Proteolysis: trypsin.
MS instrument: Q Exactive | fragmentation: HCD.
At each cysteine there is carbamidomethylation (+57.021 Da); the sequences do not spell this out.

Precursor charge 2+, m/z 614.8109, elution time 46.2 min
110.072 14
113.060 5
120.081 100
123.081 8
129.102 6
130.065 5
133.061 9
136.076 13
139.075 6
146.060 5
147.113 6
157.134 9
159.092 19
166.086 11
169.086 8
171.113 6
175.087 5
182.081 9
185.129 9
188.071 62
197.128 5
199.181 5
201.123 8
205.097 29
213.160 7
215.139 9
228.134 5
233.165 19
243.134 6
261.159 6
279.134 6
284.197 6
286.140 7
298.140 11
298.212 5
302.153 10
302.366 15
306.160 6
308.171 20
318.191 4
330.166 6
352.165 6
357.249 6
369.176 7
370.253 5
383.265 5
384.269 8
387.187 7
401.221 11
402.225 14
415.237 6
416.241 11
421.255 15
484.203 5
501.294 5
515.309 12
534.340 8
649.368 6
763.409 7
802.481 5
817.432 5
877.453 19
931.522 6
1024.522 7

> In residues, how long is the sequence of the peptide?
Peptide length = 10 residues.

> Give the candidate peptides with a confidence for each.
GLHILDNNFW
How sure: 0.99

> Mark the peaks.
205.097 y1; 352.165 y2; 171.113 b2; 308.171 b3; 421.255 b4; 534.340 b5; 649.368 b6; 763.409 b7; 877.453 b8; 1024.522 b9; 110.072 Imm-H; 120.081 Imm-F; 159.092 Imm-W

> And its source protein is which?
PhoH family protein (JBJ86_04090, A0A130YAS7), residues 176 to 185 (shared; other genes: 3).

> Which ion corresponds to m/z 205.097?
m/z 205.097 is y1: the last residue (W), charge 1+.

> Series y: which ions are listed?
y1 and y2.